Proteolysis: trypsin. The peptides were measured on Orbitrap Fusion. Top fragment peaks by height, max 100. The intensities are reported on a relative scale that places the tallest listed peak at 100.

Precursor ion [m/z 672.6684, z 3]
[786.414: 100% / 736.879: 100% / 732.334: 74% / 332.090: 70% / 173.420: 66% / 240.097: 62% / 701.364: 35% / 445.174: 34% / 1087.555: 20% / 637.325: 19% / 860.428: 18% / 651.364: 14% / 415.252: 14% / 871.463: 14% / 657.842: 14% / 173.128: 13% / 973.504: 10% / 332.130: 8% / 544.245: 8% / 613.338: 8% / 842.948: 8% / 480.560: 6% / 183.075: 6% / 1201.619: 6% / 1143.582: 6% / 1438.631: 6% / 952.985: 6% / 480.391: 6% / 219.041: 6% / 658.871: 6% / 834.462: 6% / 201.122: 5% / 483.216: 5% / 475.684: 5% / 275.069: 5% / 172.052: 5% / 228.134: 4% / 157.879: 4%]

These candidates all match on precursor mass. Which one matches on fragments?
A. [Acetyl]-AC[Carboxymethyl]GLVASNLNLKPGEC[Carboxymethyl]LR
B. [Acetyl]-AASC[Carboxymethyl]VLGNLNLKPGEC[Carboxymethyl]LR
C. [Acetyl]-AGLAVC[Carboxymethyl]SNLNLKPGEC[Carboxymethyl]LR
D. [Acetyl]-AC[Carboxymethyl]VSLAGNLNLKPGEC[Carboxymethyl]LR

(A)
The b and y ion matches total 14 for A, 5 for B, 6 for C and 7 for D.

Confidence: 99%
Matched peaks: 219.041 = int. C[Carboxymethyl]G, 228.134 = int. NL, 275.069 = b2, 332.090 = b3, 445.174 = b4, 544.245 = b5, 657.842 = y11++, 701.364 = y12++, 732.334 = y6, 736.879 = y13++, 786.414 = y14++, 842.948 = y15++, 860.428 = y7, 871.463 = y16++, 973.504 = y8, 1087.555 = y9